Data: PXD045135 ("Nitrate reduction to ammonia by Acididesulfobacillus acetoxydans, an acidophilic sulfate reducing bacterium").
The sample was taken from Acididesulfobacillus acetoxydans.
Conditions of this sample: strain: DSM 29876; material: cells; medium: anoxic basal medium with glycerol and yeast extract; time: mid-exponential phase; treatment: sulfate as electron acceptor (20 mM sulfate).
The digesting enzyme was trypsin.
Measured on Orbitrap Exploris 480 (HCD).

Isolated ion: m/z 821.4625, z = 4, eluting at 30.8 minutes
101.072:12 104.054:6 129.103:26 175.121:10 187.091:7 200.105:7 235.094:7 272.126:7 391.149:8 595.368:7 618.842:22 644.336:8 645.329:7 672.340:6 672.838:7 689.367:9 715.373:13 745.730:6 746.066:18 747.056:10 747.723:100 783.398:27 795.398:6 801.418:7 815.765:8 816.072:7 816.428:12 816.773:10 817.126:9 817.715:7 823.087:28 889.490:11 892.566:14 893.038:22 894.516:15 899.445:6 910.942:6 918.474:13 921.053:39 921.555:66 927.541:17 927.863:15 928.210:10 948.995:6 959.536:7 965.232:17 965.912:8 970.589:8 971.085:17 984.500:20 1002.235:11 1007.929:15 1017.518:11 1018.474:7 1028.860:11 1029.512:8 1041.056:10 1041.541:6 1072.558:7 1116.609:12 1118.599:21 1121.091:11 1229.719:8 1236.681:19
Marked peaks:
m/z 175.121: y1 +R
m/z 595.368: y15^3
m/z 921.053: y16^2 +G
m/z 970.589: y17^2 +V
m/z 391.149: b3 +MMQ
m/z 672.340: b11^2
m/z 1116.609: b20-H2O^2
m/z 235.094: a2
m/z 101.072: imm Q
m/z 104.054: imm M
m/z 672.838: b11^2 13C
m/z 921.555: y16^2 13C
m/z 971.085: y17^2 13C
Proposed peptides: {"MMQLVNRDLNQVGPAILEINRNHPLIKR": "weak"}
Precursor neutral mass: 3281.821 Da